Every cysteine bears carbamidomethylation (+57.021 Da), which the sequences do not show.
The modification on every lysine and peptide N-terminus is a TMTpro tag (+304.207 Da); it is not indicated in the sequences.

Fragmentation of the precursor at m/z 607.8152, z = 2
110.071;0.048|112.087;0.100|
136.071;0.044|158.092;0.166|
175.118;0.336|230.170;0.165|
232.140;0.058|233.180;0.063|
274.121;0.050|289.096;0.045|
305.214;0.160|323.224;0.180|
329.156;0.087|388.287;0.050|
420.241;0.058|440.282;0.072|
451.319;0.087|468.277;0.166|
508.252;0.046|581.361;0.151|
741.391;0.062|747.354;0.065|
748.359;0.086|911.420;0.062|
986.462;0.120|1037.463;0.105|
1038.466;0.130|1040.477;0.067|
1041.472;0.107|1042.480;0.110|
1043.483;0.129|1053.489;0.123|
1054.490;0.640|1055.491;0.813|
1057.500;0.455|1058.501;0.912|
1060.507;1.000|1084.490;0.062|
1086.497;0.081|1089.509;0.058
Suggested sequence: YLCQNGR
P(correct): 95%
Other candidates: nothing close
Mods: only the fixed ones
Elemental formula: C45[13C]7H84N14[15N]2O15S
Intensity explained: 19%
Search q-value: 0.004
Protein match: Fibrillin-1 (FBN1, P35555)
Protein positions: 458-464
Order taken from the database: Q4-N5
Fragment assignments:
imm R-NH3 112.087
y1-NH3 158.092
y1 175.118
y2 232.140
whole tag 305.214
y3-NH3 329.156
a1 440.282
b1 468.277
b2 581.361
b3 741.391
y6 747.354

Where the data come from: The origin of the sample is Homo sapiens. Protease used: trypsin. Instrument used: Orbitrap Exploris 480. Fragmentation used: HCD.